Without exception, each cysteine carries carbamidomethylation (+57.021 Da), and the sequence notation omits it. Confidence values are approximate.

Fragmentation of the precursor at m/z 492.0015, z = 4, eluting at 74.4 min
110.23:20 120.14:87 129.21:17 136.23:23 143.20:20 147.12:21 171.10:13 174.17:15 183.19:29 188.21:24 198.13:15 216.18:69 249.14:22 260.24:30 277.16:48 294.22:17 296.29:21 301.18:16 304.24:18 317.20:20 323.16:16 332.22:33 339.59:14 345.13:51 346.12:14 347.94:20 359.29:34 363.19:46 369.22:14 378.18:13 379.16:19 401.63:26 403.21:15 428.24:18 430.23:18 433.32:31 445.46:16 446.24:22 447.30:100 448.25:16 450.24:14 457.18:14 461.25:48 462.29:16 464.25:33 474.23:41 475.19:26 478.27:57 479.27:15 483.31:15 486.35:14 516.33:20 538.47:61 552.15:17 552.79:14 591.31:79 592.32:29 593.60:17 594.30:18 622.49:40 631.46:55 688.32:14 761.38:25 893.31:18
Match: NAHICHCPITGLIW(diox)IK [90%]
Molecular formula: C87H137N25O23S2; Monoisotopic mass: 1963.9761 Da; Mass error: +0.4 ppm; Share of listed intensity explained: 30%; From protein: Putative major capsid protein (SPN3US_0075, G5DEG8); Location: 703-718; Measured neutral mass: 1963.977 Da
Matched peaks: 110.23 = immonium H, 147.12 = y(1), 260.24 = y(2), 296.29 = y(4) 2+, 323.16 = b(3), 447.30 = b(7) 2+, 478.27 = y(3), 479.27 = y(3) 13C, 552.15 = b(9) 2+, 591.31 = y(4), 592.32 = y(4) 13C, 622.49 = b(11)-H2O 2+, 631.46 = b(11) 2+, 761.38 = y(6), 893.31 = b(7)

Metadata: Organism of origin: Salmonella phage SPN3US. The sample: material: cells; medium: M9CA medium with glucose. Proteins were subjected to digestion with trypsin. The instrument in this experiment was Orbitrap Fusion Lumos. Low-resolution MS/MS; allow 0.5 m/z on fragment masses.